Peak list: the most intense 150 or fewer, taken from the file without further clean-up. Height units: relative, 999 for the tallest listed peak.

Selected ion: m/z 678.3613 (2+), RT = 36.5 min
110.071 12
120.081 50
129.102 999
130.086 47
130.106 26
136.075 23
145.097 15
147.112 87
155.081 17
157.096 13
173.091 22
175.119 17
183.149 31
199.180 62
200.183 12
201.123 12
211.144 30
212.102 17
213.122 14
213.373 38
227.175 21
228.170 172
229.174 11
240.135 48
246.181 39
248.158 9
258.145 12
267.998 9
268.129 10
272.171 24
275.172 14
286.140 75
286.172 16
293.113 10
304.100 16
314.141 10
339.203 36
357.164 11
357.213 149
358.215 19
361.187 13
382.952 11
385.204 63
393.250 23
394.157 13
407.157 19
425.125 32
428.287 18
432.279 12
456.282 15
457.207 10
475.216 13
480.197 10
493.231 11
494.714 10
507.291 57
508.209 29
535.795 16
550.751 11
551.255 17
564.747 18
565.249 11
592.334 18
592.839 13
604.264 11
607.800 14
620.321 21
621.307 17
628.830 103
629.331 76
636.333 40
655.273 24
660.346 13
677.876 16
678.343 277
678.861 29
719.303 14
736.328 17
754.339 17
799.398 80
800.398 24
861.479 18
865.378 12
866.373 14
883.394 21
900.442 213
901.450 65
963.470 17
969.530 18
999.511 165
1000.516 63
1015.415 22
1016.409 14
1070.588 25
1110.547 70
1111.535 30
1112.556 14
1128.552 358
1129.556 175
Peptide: VKEVTYENFVK
Chance of being right: 99%
Also possible: none found
Monoisotopic mass: 1354.7133 Da
Share of listed intensity explained: 71%
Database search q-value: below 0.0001
Order taken from the database: none
Ion assignments:
120.081 → imm(F)
129.102 → y_1-H2O
130.086 → y_1-NH3
130.106 → y_1-H2O isotope
136.075 → imm(Y)
147.112 → y_1
201.123 → int. VT
211.144 → b_2-NH3
228.170 → b_2
229.174 → b_2 isotope
240.135 → int. KE-H2O
246.181 → y_2
258.145 → int. KE
293.113 → int. YE
339.203 → b_3-H2O
357.213 → b_3
358.215 → b_3 isotope
361.187 → int. NFV
393.250 → y_3
394.157 → int. TYE
407.157 → int. YEN
428.287 → a_4
456.282 → b_4
493.231 → int. EVTY
507.291 → y_4
620.321 → y_10-NH3^2
628.830 → y_10^2
629.331 → y_10^2 isotope
636.333 → y_5
799.398 → y_6
800.398 → y_6 isotope
900.442 → y_7
901.450 → y_7 isotope
963.470 → b_8
999.511 → y_8
1000.516 → y_8 isotope
1110.547 → b_9
1111.535 → y_9-NH3
1128.552 → y_9
1129.556 → y_9 isotope

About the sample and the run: Species: Maribacter sp. MAR_2009_72. Experimental condition: strain: MAR_2009_72 (DSM 29384); material: cells; medium: HaHa_100V with 0.3 g/L casamino acids; treatment: galactose; dose: 2 g/L; time: harvest at OD600 0.25. Proteolysis was carried out with trypsin. Spectra were acquired by HCD fragmentation; the instrument was Q Exactive HF.